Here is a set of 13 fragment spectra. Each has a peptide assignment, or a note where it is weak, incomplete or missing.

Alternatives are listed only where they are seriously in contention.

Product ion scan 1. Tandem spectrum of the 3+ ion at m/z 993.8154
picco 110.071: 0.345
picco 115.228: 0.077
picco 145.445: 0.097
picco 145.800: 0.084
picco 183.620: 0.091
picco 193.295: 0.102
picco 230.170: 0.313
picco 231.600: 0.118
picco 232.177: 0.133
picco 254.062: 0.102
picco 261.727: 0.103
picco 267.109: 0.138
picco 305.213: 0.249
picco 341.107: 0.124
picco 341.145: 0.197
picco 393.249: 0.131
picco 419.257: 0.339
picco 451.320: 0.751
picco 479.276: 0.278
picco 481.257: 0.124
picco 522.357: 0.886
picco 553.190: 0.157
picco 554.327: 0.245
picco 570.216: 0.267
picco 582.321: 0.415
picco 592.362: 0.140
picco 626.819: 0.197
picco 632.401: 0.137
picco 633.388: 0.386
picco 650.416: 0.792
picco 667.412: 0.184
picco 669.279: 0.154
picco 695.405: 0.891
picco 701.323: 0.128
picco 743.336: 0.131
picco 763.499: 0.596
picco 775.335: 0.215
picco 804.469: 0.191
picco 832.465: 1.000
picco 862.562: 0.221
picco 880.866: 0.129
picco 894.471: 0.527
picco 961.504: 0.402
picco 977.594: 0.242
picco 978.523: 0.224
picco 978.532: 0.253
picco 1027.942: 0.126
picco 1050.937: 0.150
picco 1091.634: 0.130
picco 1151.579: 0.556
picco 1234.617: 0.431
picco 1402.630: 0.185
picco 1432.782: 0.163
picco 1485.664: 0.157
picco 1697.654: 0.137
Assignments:
- Imm-H, 110.071
- internal HE, 267.109
- cleaved tag, 305.213
- internal PDQ, 341.145
- b1, 419.257
- y1, 451.320
- b5(2+), 481.257
- y2, 522.357
- a2, 554.327
- internal PDQND, 570.216
- b2, 582.321
- b7(2+), 626.819
- y3-H2O, 632.401
- y3-NH3, 633.388
- y3, 650.416
- a3, 667.412
- internal PDQNDV, 669.279
- b3, 695.405
- b8(2+), 701.323
- y4, 763.499
- a4, 804.469
- b4, 832.465
- y5, 862.562
- b11(2+), 880.866
- b5, 961.504
- y6, 977.594
- y7, 1091.634
- b6, 1151.579
- b7-H2O, 1234.617
Suggested sequence: [+304.2071]-NYLHEW[+3.9949]TC[+45.9877]M[+15.9949]PDQNDVIQAK[+304.2071] (confidence 30%); or [+304.2071]-NYLHEW[+3.9949]TC[+45.9877]MP[+15.9949]DQNDVIQAK[+304.2071] (confidence 10%); or something else (confidence 60%)
The peaks do not settle the modification site.

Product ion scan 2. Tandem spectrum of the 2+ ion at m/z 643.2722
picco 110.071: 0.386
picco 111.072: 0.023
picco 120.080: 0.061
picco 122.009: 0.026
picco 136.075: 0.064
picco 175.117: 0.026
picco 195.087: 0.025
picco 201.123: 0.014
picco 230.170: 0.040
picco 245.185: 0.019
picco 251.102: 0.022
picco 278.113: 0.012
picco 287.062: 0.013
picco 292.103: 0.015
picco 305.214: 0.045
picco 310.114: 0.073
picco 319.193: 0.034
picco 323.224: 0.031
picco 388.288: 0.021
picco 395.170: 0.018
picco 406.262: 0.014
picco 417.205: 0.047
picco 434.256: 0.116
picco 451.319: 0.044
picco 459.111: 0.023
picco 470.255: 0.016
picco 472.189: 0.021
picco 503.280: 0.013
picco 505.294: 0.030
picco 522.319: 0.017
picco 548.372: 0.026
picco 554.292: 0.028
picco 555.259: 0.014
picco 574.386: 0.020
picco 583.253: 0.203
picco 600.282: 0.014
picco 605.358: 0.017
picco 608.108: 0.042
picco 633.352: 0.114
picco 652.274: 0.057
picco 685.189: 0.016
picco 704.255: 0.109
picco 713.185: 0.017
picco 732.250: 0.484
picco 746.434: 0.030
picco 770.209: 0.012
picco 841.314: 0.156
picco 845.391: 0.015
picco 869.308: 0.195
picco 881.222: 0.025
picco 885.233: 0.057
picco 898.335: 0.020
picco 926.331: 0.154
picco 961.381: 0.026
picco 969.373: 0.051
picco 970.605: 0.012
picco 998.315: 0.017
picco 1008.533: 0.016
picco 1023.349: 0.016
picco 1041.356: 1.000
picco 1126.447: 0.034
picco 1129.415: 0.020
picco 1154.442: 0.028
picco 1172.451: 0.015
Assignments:
- Imm-H, 110.071
- Imm-H M+1, 111.072
- internal HG, 195.087
- y2, 245.185
- internal C[+45.9877]H, 287.062
- cleaved tag, 305.214
- internal HGD, 310.114
- a1, 406.262
- b1, 434.256
- internal C[+45.9877]HGD, 459.111
- y5, 554.292
- a2, 555.259
- b2, 583.253
- a3, 704.255
- b3, 732.250
- a4, 841.314
- b4, 869.308
- a5, 898.335
- b5, 926.331
- b6-H2O, 1023.349
- b6, 1041.356
- a7, 1126.447
- b7, 1154.442
Suggested sequence: [+304.2071]-EC[+45.9877]C[+45.9877]HGDLL (confidence 80%); or something else (confidence 20%)

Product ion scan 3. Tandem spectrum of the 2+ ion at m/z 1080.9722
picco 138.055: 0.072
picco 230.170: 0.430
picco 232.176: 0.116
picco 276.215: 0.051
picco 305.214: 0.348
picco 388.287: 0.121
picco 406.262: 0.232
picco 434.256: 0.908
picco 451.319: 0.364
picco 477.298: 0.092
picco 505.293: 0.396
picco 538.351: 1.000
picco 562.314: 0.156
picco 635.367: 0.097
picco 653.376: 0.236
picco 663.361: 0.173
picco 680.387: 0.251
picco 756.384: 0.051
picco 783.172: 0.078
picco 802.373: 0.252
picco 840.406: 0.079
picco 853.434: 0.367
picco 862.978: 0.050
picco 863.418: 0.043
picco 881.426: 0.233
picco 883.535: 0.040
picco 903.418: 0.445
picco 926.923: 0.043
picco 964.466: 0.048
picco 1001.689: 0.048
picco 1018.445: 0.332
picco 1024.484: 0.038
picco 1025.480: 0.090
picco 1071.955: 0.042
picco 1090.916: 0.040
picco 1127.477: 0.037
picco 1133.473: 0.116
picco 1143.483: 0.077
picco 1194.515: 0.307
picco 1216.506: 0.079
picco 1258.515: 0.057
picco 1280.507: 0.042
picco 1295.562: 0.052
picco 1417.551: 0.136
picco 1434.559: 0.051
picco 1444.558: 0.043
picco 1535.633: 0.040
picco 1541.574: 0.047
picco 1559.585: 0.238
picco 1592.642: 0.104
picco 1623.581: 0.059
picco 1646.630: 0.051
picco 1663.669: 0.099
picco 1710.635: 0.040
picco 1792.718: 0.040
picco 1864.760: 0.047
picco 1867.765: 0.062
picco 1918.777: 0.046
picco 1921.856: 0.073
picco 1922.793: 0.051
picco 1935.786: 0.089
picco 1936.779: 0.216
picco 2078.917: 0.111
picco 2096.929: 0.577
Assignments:
- cleaved tag, 305.214
- a1, 406.262
- b1, 434.256
- y1, 451.319
- a2, 477.298
- b2, 505.293
- y2, 538.351
- b3, 562.314
- y3-H2O, 635.367
- y3, 653.376
- b4, 663.361
- y4, 802.373
- a5, 853.434
- b5-H2O, 863.418
- b5, 881.426
- y5, 903.418
- b6-CH4SO, 964.466
- y6, 1018.445
- precursor-H2O(2+), 1071.955
- y7, 1133.473
- b7, 1143.483
- b8-CH4SO, 1194.515
- y8-CH4SO, 1216.506
- b8, 1258.515
- y8, 1280.507
- b9-CH4SO, 1295.562
- b10-CH4SO, 1444.558
- y10-CH4SO, 1535.633
- b11-CH4SO, 1559.585
- y11-CH4SO, 1592.642
- b11, 1623.581
- b12-CH4SO, 1646.630
- b12, 1710.635
Suggested sequence: [+304.2071]-EAGTW[+31.9898]M[+15.9949]DDTC[+45.9877]DSK[+304.2071] (confidence 40%); or something else (confidence 60%)

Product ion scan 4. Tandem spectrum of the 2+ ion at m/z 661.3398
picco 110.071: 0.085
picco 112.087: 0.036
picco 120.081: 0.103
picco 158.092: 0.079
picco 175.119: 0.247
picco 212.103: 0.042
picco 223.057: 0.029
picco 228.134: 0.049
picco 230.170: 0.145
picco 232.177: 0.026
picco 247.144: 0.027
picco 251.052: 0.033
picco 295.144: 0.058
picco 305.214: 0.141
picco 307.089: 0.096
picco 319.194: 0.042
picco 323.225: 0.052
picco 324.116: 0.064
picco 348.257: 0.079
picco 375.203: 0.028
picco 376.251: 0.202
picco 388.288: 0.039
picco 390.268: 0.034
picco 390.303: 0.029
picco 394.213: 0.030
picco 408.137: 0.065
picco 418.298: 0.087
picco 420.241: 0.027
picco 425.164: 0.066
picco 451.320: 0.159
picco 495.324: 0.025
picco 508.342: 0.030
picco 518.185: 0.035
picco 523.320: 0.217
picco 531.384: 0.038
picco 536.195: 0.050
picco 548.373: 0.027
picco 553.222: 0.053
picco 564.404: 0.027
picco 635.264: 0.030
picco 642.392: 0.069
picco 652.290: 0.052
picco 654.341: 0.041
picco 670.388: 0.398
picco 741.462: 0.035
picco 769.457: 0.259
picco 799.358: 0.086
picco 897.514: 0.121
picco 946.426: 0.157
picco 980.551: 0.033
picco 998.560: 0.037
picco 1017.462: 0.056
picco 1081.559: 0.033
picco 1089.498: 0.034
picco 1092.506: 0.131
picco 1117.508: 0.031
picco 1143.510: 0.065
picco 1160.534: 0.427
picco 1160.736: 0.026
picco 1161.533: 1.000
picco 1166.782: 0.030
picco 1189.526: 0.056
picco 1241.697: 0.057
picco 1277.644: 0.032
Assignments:
- Imm-R-NH3, 112.087
- Imm-F, 120.081
- y1-NH3, 158.092
- y1, 175.119
- internal TC[+45.9877]-CO, 223.057
- internal VQ, 228.134
- internal FV, 247.144
- internal TC[+45.9877], 251.052
- internal FF, 295.144
- cleaved tag, 305.214
- y2-NH3, 307.089
- y2, 324.116
- a1, 348.257
- internal FVQ, 375.203
- b1, 376.251
- internal FFV, 394.213
- y3-NH3, 408.137
- y3, 425.164
- a2, 495.324
- b2, 523.320
- y4-NH3, 536.195
- y4, 553.222
- y5-NH3, 635.264
- a3, 642.392
- y5, 652.290
- b3, 670.388
- a4, 741.462
- b4, 769.457
- y6, 799.358
- b5, 897.514
- y7, 946.426
- b6-H2O, 980.551
- b6, 998.560
Suggested sequence: [+304.2071]-AFFVQTC[+45.9877]R (confidence 90%)

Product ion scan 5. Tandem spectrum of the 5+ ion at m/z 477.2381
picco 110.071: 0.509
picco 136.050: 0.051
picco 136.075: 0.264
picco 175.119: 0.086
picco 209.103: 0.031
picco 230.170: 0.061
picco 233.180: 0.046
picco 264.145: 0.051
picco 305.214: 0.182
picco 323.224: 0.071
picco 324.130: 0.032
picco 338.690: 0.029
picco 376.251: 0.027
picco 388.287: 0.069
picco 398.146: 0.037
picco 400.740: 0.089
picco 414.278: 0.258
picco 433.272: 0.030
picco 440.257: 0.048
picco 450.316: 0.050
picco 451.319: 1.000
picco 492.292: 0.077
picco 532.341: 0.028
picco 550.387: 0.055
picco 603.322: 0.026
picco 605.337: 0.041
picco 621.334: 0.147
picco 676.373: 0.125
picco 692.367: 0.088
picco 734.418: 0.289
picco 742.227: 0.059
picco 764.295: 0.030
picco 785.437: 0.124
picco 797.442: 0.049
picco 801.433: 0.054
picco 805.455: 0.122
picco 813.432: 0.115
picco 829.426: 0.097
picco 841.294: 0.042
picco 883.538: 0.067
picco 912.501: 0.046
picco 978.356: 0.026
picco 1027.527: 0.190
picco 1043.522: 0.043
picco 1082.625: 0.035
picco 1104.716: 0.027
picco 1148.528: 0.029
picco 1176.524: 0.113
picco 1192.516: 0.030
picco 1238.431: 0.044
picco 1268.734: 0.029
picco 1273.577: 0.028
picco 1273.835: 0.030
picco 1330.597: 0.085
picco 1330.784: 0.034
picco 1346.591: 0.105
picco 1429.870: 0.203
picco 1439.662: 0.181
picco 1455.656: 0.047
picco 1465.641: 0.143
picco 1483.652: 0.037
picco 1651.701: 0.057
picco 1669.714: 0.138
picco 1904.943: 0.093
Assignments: none
Suggested sequence: not identified

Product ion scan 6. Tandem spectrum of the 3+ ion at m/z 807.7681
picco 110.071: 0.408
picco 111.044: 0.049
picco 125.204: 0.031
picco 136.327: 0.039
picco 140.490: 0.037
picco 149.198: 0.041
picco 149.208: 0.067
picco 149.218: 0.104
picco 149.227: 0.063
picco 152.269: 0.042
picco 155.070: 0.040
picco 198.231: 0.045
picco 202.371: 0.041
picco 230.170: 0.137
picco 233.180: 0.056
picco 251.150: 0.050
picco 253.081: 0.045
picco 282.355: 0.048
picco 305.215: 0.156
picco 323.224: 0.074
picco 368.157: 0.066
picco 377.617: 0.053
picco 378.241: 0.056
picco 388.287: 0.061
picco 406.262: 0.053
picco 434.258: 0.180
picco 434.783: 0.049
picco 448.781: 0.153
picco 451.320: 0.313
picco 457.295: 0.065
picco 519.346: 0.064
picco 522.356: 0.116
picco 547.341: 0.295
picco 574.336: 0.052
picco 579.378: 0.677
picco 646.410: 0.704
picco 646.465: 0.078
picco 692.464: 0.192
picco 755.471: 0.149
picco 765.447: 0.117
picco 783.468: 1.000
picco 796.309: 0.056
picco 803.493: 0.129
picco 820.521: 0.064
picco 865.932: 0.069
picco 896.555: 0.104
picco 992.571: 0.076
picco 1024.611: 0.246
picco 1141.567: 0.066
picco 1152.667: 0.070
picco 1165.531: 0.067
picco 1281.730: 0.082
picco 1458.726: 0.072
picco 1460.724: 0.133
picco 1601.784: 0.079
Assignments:
- Imm-H, 110.071
- internal HI, 251.150
- cleaved tag, 305.215
- a1, 406.262
- b1, 434.258
- b5(2+), 448.781
- y1, 451.320
- a2, 519.346
- y2, 522.356
- b2, 547.341
- y3, 579.378
- b3, 646.410
- y4, 692.464
- a4, 755.471
- b4, 783.468
- y5-NH3, 803.493
- y5, 820.521
- b5, 896.555
- y7, 992.571
- b6, 1024.611
- y8, 1141.567
- b8, 1152.667
- b12, 1601.784
Suggested sequence: [+304.2071]-EIVHIQAGQC[+45.9877]GN[+0.9840]QIGAK[+304.2071] (confidence 45%); or [+304.2071]-EIVHLQAGQC[+45.9877]GN[+0.9840]QIGAK[+304.2071] (confidence 45%)
Leucine and isoleucine cannot be told apart here.

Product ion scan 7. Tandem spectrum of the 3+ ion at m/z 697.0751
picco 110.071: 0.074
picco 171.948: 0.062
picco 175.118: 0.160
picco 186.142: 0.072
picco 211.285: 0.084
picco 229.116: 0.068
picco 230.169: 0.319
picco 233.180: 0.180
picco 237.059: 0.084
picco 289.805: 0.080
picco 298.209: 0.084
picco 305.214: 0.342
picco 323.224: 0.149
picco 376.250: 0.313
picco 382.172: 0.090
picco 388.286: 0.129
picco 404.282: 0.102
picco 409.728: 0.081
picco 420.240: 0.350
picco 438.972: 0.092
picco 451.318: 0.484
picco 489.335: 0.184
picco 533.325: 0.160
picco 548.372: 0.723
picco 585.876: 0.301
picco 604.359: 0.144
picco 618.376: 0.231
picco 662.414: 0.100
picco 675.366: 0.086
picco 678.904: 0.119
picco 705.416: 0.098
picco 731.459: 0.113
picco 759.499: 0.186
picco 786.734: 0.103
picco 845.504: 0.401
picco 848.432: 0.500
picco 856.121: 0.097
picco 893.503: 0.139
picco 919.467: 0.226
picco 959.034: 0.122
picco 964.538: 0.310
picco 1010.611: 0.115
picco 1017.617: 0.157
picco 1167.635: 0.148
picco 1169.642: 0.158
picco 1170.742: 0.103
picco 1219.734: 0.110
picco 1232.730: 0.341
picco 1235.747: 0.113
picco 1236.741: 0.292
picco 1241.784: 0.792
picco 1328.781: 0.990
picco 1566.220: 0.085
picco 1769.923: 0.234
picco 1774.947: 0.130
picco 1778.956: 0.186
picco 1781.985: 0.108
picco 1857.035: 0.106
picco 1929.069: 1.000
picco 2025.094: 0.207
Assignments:
- cleaved tag, 305.214
- b1, 420.240
- y1, 451.318
- b2, 533.325
- y4(2+), 585.876
- b3, 604.359
- y6(2+), 678.904
- b5, 848.432
- b6, 919.467
- y4, 1170.742
- y5, 1241.784
Suggested sequence: (tmtpro)-DLAEDAPW(kyn)K(tmtpro)K(tmtpro) (confidence 90%)
PTMs: a TMTpro tag on the N-terminus, oxidation to kynurenine on W8, a TMTpro tag on K9 and a TMTpro tag on K10
Error: -0.1 ppm
Matched intensity: 27%

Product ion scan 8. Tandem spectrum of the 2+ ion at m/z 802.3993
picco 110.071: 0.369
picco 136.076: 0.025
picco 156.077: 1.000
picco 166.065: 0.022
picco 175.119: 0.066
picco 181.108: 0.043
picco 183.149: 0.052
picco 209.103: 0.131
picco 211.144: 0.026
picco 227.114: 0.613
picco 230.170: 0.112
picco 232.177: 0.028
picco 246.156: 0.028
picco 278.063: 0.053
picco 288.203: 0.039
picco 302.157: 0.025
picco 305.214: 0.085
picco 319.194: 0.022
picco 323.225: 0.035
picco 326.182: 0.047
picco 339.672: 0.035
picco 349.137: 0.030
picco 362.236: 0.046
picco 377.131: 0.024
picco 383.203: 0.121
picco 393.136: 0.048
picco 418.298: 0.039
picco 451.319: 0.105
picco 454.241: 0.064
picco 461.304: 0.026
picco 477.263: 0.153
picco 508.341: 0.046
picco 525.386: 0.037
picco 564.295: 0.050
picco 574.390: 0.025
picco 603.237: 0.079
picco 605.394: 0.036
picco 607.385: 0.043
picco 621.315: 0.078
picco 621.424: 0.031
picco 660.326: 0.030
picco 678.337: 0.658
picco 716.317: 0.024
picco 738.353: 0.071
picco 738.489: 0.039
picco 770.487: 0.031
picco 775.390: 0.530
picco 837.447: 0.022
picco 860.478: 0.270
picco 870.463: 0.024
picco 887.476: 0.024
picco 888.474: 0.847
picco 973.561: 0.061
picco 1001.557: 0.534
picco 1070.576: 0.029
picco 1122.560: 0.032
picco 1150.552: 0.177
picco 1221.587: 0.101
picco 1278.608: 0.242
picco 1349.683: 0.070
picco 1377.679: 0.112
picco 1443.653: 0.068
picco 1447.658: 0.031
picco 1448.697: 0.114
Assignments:
- Imm-H, 110.071
- y1, 156.077
- internal PL-CO, 183.149
- y2-H2O, 209.103
- internal PL, 211.144
- y2, 227.114
- internal C[+45.9877]AG, 278.063
- cleaved tag, 305.214
- y3, 326.182
- b1, 362.236
- internal C[+45.9877]AGV, 377.131
- y4, 383.203
- y5, 454.241
- b2, 477.263
- b3, 564.295
- y6, 603.237
- b4, 621.315
- b5-H2O, 660.326
- b5, 678.337
- y7, 716.317
- b6, 775.390
- a7, 860.478
- b7-H2O, 870.463
- b7, 888.474
- a8, 973.561
- b8, 1001.557
- a9, 1122.560
- b9, 1150.552
- b10, 1221.587
- b11, 1278.608
- a12, 1349.683
- b12, 1377.679
Suggested sequence: [+304.2071]-GDSGGPLLC[+45.9877]AGVAH (confidence 90%)

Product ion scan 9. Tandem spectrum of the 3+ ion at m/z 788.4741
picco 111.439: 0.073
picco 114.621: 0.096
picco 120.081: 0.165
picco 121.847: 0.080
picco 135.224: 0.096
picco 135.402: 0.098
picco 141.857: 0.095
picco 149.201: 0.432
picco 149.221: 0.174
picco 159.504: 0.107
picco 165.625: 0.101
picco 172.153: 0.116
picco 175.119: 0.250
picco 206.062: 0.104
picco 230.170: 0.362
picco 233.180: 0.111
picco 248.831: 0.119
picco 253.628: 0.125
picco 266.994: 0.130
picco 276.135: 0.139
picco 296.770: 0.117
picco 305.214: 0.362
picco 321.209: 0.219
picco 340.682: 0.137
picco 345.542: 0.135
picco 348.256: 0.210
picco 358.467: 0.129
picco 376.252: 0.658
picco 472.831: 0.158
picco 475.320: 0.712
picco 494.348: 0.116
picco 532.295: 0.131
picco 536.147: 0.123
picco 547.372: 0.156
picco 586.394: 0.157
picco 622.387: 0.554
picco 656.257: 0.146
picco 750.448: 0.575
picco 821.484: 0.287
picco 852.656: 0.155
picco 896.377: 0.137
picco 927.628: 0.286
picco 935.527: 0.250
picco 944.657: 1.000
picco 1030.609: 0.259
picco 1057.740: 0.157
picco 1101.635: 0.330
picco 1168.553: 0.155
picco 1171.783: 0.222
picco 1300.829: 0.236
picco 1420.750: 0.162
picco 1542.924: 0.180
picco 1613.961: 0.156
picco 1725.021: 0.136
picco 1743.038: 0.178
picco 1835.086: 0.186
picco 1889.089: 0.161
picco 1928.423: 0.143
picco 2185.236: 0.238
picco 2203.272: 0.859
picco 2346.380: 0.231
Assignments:
- Imm-F, 120.081
- internal FQ, 276.135
- cleaved tag, 305.214
- a1, 348.256
- b1, 376.252
- y5(2+), 472.831
- b2, 475.320
- y7(2+), 586.394
- b3, 622.387
- b4, 750.448
- b5, 821.484
- y5-NH3, 927.628
- b6, 935.527
- y5, 944.657
- y6, 1057.740
- y7, 1171.783
- y8, 1300.829
- y10, 1542.924
- y11, 1613.961
- y13, 1889.089
Suggested sequence: (tmtpro)-AVFQANQENLPILK(tmtpro)R(me) (confidence 25%); or something else (confidence 75%)

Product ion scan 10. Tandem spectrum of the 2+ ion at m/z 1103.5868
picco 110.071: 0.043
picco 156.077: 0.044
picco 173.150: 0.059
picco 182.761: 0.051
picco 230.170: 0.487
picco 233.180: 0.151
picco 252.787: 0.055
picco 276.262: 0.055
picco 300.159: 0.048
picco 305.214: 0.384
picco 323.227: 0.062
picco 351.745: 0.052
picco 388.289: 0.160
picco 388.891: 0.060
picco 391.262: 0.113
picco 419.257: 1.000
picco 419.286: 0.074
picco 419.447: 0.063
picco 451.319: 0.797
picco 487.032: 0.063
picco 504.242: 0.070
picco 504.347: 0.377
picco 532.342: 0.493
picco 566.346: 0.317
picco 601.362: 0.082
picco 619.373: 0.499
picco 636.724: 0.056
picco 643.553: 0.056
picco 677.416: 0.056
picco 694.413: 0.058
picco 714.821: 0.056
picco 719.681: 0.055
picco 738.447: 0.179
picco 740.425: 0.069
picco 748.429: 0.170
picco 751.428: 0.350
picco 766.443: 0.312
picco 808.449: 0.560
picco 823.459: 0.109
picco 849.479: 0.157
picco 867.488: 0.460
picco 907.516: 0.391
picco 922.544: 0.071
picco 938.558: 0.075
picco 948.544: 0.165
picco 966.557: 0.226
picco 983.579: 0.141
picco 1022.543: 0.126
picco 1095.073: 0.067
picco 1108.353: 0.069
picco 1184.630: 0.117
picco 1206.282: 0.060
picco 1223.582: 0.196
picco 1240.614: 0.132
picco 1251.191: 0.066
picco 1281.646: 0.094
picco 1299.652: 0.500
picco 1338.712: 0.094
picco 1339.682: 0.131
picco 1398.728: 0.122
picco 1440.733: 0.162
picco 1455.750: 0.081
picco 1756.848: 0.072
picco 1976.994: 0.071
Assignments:
- cleaved tag, 305.214
- a1, 391.262
- b1, 419.257
- y1, 451.319
- a2, 504.347
- b2, 532.342
- y2, 566.346
- b3-H2O, 601.362
- b3, 619.373
- y3, 694.413
- a4, 738.447
- b4-H2O, 748.429
- y4, 751.428
- b4, 766.443
- y5, 808.449
- b5-H2O, 849.479
- b5, 867.488
- y6, 907.516
- a6, 938.558
- b6-H2O, 948.544
- b6, 966.557
- y7, 1022.543
- precursor-NH3(2+), 1095.073
- b7, 1184.630
- y8-NH3, 1223.582
- y8, 1240.614
- b8-H2O, 1281.646
- b8, 1299.652
- y9, 1339.682
- b9, 1398.728
- y10, 1440.733
- b10, 1455.750
Suggested sequence: (tmtpro)-NISFTVW(diox)DVGGQDK(tmtpro) (confidence 90%)
PTMs: a TMTpro tag on the N-terminus, dioxidation on W7 and a TMTpro tag on K14
Error: +1.2 ppm
Matched intensity: 77%

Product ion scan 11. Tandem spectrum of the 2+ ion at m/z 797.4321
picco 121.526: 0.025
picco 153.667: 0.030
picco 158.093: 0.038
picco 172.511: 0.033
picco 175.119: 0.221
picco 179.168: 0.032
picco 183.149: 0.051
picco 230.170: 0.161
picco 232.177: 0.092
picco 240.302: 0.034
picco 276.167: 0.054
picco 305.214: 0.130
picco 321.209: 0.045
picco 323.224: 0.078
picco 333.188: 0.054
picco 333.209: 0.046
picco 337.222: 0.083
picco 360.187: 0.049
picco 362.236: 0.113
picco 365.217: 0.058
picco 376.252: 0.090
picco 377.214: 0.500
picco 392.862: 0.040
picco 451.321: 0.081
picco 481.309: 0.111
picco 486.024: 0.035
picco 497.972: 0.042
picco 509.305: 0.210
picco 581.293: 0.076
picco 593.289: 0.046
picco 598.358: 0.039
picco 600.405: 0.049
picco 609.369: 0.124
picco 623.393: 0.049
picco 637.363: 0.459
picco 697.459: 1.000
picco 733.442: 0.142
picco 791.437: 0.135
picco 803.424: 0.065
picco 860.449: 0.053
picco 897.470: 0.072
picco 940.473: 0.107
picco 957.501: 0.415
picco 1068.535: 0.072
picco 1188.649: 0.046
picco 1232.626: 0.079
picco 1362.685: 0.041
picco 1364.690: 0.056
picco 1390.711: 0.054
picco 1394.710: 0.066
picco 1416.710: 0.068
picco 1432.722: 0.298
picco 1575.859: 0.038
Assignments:
- y1-NH3, 158.093
- y1, 175.119
- y2, 276.167
- cleaved tag, 305.214
- y3-NH3, 360.187
- b1, 362.236
- internal PGPI, 365.217
- y3, 377.214
- a2, 481.309
- b2, 509.305
- internal PGPITD, 581.293
- y5, 593.289
- a3, 609.369
- b3, 637.363
- b5, 791.437
- y7, 803.424
- y8, 860.449
- y9-NH3, 940.473
- y9, 957.501
- y10-NH3, 1068.535
- y11, 1232.626
Suggested sequence: (tmtpro)-GFQPGPITDTTR (confidence 99%)
PTMs: a TMTpro tag on the N-terminus
Error: +0.8 ppm
Matched intensity: 50%

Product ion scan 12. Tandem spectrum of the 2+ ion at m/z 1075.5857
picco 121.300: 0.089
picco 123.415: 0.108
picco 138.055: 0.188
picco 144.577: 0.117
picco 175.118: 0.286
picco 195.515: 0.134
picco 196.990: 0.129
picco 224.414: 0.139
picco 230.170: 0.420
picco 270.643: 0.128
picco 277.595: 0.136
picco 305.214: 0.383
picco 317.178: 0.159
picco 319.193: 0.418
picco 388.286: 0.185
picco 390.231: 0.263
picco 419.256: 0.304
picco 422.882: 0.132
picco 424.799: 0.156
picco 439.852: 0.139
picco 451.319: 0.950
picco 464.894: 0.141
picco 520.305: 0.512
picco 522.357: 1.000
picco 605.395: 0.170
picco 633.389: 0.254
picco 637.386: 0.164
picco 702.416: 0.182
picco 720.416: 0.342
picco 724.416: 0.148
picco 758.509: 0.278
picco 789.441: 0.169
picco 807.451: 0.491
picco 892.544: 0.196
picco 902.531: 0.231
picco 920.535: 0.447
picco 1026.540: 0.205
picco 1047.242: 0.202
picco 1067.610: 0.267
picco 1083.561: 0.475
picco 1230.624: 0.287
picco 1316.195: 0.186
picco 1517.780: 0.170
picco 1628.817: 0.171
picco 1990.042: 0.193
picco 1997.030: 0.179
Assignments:
- cleaved tag, 305.214
- b1, 419.256
- y1, 451.319
- b2, 520.305
- y2, 522.357
- a3, 605.395
- b3, 633.389
- y3, 637.386
- b4-H2O, 702.416
- b4, 720.416
- y4, 724.416
- b5-H2O, 789.441
- b5, 807.451
- a6, 892.544
- b6-H2O, 902.531
- b6, 920.535
- y8, 1026.540
- b7, 1067.610
- y9, 1083.561
- y10, 1230.624
- y13, 1517.780
- b14, 1628.817
Suggested sequence: (tmtpro)-NTISSLFGGGTSSDAK(tmtpro) (confidence 99%)
PTMs: a TMTpro tag on the N-terminus and a TMTpro tag on K16
Error: +2.6 ppm
Matched intensity: 63%

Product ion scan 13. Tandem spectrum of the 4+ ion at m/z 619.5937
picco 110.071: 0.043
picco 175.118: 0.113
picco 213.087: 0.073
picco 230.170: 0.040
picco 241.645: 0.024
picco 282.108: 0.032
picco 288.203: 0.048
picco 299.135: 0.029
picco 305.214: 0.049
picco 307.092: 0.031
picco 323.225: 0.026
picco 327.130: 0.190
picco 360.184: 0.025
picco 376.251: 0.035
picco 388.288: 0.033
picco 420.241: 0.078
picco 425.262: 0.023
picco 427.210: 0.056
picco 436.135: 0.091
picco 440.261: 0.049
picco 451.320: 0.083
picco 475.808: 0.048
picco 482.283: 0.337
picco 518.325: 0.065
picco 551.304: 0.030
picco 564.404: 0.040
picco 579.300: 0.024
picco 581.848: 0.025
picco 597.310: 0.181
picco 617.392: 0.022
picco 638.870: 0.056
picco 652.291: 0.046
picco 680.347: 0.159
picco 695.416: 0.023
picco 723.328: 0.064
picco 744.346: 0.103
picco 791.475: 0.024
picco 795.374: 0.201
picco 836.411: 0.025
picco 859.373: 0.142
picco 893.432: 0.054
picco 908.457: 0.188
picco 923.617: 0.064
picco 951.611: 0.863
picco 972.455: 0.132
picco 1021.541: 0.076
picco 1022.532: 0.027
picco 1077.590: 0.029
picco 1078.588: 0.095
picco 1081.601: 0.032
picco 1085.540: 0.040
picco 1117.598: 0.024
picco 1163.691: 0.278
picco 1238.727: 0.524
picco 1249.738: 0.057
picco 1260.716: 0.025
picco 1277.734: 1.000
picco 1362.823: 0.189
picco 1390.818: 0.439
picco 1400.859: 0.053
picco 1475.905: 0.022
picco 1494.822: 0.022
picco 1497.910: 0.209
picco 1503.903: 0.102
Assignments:
- Imm-H, 110.071
- y1, 175.118
- internal PD, 213.087
- y4(2+), 241.645
- y2, 288.203
- cleaved tag, 305.214
- internal PDN, 327.130
- b1, 420.241
- y3, 425.262
- y4, 482.283
- y5, 597.310
- y6-CH4SO, 680.347
- y6, 744.346
- y7-CH4SO, 795.374
- y7, 859.373
- y8-CH4SO, 908.457
- a3, 923.617
- b3, 951.611
- y8, 972.455
- y9-CH4SO, 1021.541
- y9, 1085.540
- b5, 1163.691
- a6, 1249.738
- b6-NH3, 1260.716
- b6, 1277.734
- a7, 1362.823
- b7, 1390.818
- a8, 1475.905
- b8, 1503.903
Suggested sequence: (tmtpro)-DVK(tmtpro)PDNILLDM(ox)N(deam)GHIR (confidence 99%)
PTMs: a TMTpro tag on the N-terminus, a TMTpro tag on K3, oxidation on M11 and deamidation on N12
Error: +0.3 ppm
Matched intensity: 71%

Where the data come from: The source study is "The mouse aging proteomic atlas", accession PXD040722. Source species: Mus musculus. Proteins were digested with trypsin. Which instrument? Orbitrap Fusion Lumos.